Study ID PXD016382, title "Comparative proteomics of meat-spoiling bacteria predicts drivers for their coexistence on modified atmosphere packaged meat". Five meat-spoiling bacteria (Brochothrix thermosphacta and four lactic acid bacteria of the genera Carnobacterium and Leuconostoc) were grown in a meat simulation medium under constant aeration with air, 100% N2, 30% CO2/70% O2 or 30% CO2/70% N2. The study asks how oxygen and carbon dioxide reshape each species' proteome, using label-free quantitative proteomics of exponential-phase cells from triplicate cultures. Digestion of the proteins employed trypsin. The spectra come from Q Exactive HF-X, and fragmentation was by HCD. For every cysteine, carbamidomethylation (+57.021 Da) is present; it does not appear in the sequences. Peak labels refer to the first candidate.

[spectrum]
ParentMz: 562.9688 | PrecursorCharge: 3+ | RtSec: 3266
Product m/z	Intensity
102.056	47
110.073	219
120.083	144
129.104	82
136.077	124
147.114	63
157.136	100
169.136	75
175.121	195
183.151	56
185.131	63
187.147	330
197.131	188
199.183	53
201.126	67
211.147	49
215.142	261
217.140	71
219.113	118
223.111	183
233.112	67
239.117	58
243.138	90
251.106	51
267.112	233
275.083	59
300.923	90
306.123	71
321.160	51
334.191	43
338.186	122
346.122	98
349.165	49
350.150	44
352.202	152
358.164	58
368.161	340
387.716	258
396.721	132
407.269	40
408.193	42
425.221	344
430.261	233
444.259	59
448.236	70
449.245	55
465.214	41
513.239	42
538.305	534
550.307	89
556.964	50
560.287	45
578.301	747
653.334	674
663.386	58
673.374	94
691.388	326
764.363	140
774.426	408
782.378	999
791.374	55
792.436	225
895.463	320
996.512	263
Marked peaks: 175.121 -> y1+ | 338.186 -> y2+ | 425.221 -> y3+ | 538.305 -> y4+ | 653.334 -> y5+ | 782.378 -> y6+ | 895.463 -> y7+ | 448.236 -> y7++ | 996.512 -> y8+ | 267.112 -> b2+ | 368.161 -> b3+ | 465.214 -> b4+ | 233.112 -> b4++ | 578.301 -> b5+ | 691.388 -> b6+ | 792.436 -> b7+ | 396.721 -> b7++ | 321.160 -> y2-NH3+ | 408.193 -> y3-NH3+ | 764.363 -> y6-H2O+ | 350.150 -> b3-H2O+ | 560.287 -> b5-H2O+ | 673.374 -> b6-H2O+ | 774.426 -> b7-H2O+ | 387.716 -> b7-H2O++ | 444.259 -> b8-H2O++ | 239.117 -> a2+ | 550.307 -> a5+ | 663.386 -> a6+ | 556.964 -> parent-H2O+++ | 183.151 -> int. PL-CO | 187.147 -> int. LT-CO | 197.131 -> int. LT-H2O | 201.126 -> int. LS | 211.147 -> int. PL | 215.142 -> int. LT | 223.111 -> int. SY-CO | 243.138 -> int. LE | 251.106 -> int. SY | 358.164 -> int. LED | 102.056 -> immonium E | 110.073 -> immonium H | 136.077 -> immonium Y
Best hit: HETPLLTLEDLSYR (0.99)
Mods: none | Chemical formula: C75H119N19O25 | Monoisotopic mass: 1685.8625 Da | Precursor mass error: +13.1 ppm | Explained intensity: 83% | Order not fixed by the main ion series: H1-E2